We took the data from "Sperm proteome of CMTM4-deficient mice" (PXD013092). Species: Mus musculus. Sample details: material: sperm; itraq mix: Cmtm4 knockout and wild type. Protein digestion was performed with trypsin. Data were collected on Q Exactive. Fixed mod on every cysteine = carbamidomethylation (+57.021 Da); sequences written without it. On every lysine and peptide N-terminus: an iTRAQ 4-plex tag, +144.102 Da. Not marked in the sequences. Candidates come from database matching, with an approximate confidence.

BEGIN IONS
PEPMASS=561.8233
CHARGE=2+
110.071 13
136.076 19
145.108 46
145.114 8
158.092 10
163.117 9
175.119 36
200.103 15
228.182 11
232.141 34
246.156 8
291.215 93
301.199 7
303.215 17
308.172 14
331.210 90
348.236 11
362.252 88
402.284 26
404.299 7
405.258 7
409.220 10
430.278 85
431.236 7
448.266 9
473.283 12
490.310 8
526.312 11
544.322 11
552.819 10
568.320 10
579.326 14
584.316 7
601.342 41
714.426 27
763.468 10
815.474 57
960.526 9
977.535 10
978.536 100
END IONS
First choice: YTIGLGQAR
Assignment confidence: almost certain
Elemental formula: C47[13C]3H83N14[15N]O14; Mass error: +0.5 ppm; Cleavages seen: 7 of 8; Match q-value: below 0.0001; From protein: Hydroxymethylglutaryl-CoA synthase, cytoplasmic (Hmgcs1, Q8JZK9); Protein positions: 47-55; Observed mass: 1121.632 Da
Fragment matches:
m/z 136.08: Imm-Y
m/z 145.11: intact tag
m/z 158.09: y1-NH3
m/z 175.12: y1
m/z 246.16: y2
m/z 308.17: b1
m/z 409.22: b2
m/z 431.24: y4
m/z 544.32: y5
m/z 552.82: prec-H2O²⁺
m/z 579.33: b4
m/z 584.32: y6-NH3
m/z 601.34: y6
m/z 714.43: y7
m/z 815.47: y8